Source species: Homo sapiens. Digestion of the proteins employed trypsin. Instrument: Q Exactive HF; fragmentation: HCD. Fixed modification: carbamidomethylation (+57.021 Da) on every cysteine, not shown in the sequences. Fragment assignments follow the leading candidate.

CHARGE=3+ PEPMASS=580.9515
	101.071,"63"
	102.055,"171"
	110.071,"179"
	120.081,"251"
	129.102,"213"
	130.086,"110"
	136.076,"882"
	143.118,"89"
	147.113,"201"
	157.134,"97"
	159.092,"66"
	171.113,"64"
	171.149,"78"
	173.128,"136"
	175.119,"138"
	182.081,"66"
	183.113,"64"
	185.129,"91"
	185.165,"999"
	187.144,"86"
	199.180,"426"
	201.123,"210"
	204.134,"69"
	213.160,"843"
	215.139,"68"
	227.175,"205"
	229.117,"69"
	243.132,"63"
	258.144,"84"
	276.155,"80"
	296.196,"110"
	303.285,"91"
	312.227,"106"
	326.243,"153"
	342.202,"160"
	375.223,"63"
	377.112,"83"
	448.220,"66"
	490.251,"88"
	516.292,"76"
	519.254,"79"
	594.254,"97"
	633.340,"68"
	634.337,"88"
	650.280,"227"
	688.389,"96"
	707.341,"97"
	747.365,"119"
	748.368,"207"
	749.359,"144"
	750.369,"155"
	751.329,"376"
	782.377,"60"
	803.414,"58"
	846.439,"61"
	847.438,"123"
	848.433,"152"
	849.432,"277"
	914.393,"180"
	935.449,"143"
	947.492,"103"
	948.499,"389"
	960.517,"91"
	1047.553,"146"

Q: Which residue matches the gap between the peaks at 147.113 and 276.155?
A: gap=129.042; residue=glutamate (E); residue mass=129.043

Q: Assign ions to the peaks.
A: 147.113 is y1; 276.155 is y2; 375.223 is y3; 490.251 is y4; 650.280 is y5; 751.329 is y6; 914.393 is y7; 594.254 is y10(2+); 213.160 is b2; 326.243 is b3; 129.102 is y1-H2O; 130.086 is y1-NH3; 258.144 is y2-H2O; 185.165 is a2; 199.180 is IL-CO internal; 201.123 is LD-CO internal; 227.175 is IL internal; 229.117 is LD internal; 342.202 is LLD internal; 377.112 is TCD internal; 102.055 is imm. E; 136.076 is imm. Y

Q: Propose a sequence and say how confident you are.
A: VILLDGSEYTCDVEK (prob. 99%)
Likely also present: VLVVDQLSMR (2+), giving 175.119 is y1; 312.227 is b3; 634.337 is y5; 749.359 is y6; 848.433 is y7; 947.492 is y8